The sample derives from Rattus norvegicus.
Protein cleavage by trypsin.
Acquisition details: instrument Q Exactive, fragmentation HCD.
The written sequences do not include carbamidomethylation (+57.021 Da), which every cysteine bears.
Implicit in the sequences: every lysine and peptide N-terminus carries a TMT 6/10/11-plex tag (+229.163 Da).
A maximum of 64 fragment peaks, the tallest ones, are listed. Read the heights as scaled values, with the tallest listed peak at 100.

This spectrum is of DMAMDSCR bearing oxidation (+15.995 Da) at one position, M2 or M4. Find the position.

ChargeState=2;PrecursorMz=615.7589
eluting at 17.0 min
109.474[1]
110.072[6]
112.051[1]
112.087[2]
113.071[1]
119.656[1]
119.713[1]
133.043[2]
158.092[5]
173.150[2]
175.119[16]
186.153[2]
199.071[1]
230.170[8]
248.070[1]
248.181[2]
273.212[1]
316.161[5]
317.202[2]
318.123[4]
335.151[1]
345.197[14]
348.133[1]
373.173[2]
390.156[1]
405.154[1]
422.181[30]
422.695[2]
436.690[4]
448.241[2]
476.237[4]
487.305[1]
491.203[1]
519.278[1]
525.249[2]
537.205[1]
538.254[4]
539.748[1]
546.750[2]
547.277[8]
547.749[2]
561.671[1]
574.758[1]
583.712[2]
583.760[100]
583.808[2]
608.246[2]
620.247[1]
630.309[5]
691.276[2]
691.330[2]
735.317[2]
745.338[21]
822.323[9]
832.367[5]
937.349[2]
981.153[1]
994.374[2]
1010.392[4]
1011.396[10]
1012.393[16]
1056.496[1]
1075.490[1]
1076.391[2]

Site: M4. Peptide: DMAM(+15.99)DSCR. What is seen for b2 at 476.237 and b3 at 547.277 fits M4 and does not fit M2.

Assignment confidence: 99%
Peaks accounted for:
- R-NH3 immonium, 112.09
- C(cam) immonium, 133.04
- y1-NH3, 158.09
- y1, 175.12
- whole tag, 230.17
- a1, 317.20
- y2-NH3, 318.12
- y2, 335.15
- b1, 345.20
- y3-NH3, 405.15
- y3, 422.18
- a2, 448.24
- b2, 476.24
- a3, 519.28
- y4, 537.21
- b3, 547.28
- precursor-CH4SO^2+, 583.76
- y5-CH4SO, 620.25
- b4-CH4SO, 630.31
- b5-CH4SO, 745.34
- y7-CH4SO, 822.32
- b6-CH4SO, 832.37